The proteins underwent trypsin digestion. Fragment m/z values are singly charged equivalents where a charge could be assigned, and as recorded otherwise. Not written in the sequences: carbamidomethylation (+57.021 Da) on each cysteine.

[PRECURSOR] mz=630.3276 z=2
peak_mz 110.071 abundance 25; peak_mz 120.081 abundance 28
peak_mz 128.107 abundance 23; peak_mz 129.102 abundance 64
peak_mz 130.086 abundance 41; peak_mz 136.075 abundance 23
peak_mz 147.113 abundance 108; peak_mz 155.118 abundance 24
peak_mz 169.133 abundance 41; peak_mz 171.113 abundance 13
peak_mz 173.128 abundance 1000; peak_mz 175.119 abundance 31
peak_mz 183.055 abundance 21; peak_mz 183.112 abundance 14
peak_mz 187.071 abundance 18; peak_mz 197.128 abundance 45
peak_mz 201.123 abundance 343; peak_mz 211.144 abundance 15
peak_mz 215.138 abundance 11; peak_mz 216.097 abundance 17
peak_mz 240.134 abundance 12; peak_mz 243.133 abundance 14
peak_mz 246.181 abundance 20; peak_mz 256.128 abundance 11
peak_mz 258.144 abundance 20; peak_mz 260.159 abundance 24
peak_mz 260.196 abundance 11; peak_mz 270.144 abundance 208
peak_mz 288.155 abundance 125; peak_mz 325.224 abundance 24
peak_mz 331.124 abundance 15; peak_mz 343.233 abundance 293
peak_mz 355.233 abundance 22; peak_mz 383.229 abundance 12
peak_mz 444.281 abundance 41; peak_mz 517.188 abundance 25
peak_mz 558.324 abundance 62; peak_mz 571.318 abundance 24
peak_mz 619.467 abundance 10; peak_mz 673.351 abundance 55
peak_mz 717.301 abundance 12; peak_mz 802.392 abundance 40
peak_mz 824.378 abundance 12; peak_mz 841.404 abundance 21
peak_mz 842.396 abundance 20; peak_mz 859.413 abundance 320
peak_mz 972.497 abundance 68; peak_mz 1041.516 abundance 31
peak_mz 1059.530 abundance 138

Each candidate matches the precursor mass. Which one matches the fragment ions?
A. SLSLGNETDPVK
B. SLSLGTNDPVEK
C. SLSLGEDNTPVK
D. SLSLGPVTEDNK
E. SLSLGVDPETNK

SLSLGEDNTPVK, labeled C. How many b and y ions does each candidate match? 9 for A, 8 for B, 12 for C, 7 for D and 7 for E.

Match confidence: very strong, 99%
What each peak is: 173.128: a2 | 201.123: b2 | 859.413: y8 | 343.233: y3 | 270.144: b3-H2O | 1059.530: y10 | 288.155: b3 | 147.113: y1 | 972.497: y9 | 129.102: y1-H2O | 558.324: y5 | 673.351: y6 | 197.128: internal-PV | 130.086: y1-NH3 | 444.281: y4 | 169.133: internal-PV-CO | 802.392: y7 | 1041.516: y10-H2O | 325.224: y3-H2O | 260.159: a3 | 841.404: y8-H2O | 246.181: y2 | 258.144: internal-SLG | 187.071: internal-GE | 216.097: internal-NT | 331.124: internal-DNT | 183.112: b2-H2O | 171.113: internal-LG | 383.229: b4-H2O | 240.134: internal-SLG-H2O